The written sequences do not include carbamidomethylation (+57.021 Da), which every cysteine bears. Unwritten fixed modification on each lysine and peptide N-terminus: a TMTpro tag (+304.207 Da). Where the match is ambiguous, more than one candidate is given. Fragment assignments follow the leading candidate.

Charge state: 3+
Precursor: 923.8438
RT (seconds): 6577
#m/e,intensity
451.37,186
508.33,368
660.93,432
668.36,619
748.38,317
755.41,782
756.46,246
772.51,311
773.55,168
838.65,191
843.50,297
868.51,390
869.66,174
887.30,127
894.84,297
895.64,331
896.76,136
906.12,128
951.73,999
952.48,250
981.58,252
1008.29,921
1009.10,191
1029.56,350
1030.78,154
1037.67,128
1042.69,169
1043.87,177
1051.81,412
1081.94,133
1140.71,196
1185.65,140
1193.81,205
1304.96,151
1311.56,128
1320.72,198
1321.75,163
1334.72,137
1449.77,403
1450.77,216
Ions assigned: 451.37 = y1 | 508.33 = y2 | 660.93 = y9^2 | 668.36 = y3 | 755.41 = y4 | 756.46 = y4 13C | 772.51 = b5 | 773.55 = b5 13C | 838.65 = b13^2 | 843.50 = b6 | 868.51 = y5 | 869.66 = y5 13C | 894.84 = b14^2 | 951.73 = b15^2 | 981.58 = y6 | 1008.29 = b16^2 | 1029.56 = b7 | 1042.69 = b17-H2O^2 | 1051.81 = b17^2 | 1320.72 = y9 | 1321.75 = y9 13C | 1334.72 = b10 | 1449.77 = b11 | 1450.77 = b11 13C
ID: GILAIAWSM(+15.99)ADPELLLSCGK (very high)
Theoretical neutral mass: 2768.5102 Da
Share of listed intensity explained: 75%
Cleavages seen: 12 of 19
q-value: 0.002
Organism: Homo sapiens
Order taken from the database: G1-I5, S8-A10, P12-E13

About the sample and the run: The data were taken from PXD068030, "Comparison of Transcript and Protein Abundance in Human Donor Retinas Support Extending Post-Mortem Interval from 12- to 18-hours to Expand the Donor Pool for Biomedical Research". The biological source of the sample is Homo sapiens. Sample conditions: material: retina (macular punch inferior to fovea); mixed in multiplex: post-mortem interval 12 h and 18 h, 7 donors; fraction: high pH fraction 35% acetonitrile. The peptides result from digestion with trypsin. Acquisition: CID on Orbitrap Eclipse. Fragment masses are of low resolution, good to about 0.5 m/z.